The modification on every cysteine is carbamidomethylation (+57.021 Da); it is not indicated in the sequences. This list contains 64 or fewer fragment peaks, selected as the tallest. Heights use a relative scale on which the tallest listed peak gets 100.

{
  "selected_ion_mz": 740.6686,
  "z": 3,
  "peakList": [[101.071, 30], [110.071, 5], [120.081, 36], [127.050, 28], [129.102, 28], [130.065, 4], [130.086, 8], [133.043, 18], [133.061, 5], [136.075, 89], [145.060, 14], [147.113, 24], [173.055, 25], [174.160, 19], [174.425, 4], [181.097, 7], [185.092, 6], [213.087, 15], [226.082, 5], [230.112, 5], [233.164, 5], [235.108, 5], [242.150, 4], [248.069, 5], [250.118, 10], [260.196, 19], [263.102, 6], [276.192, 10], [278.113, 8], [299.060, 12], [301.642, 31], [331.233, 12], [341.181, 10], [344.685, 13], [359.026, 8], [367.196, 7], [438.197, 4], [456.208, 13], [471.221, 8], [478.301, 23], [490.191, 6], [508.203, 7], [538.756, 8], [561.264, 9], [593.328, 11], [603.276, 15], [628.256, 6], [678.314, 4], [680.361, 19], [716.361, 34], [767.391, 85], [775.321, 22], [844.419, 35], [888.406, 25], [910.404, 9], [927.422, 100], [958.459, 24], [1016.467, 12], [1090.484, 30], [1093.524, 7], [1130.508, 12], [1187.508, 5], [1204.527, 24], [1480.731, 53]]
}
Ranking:
* GDPDKDFLQNYCSSDFALK: 0.99
Chemical formula: C97H142N24O34S | Calculated mass: 2218.9841 Da | Explained intensity: 70% | Bond coverage: 14 of 18 | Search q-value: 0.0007
Identified fragments:
147.113: y1
260.196: y2
331.233: y3
478.301: y4
593.328: y5
680.361: y6
767.391: y7
927.422: y8
1090.484: y9
1204.527: y10
173.055: b2
628.256: b6
775.321: b7
888.406: b8
1016.467: b9
1130.508: b10
129.102: y1-H2O
130.086: y1-NH3
1187.508: y10-NH3
145.060: a2
185.092: internal-DP-CO
213.087: internal-DP
235.108: internal-DF-CO
242.150: internal-LQ
248.069: internal-CS
250.118: internal-NY-CO
263.102: internal-DF
278.113: internal-NY
341.181: internal-PDK
456.208: internal-DPDK
603.276: internal-PDKDF
716.361: internal-PDKDFL
101.071: imm Q
120.081: imm F
133.043: imm C(cam)
136.075: imm Y

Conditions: Sample organism: Xenopus laevis. The sample was digested using trypsin. The mass spectrometer was Q Exactive HF-X. These are deconvoluted peaks, so an ion of higher charge, the precursor included, can appear at its 1+ m/z.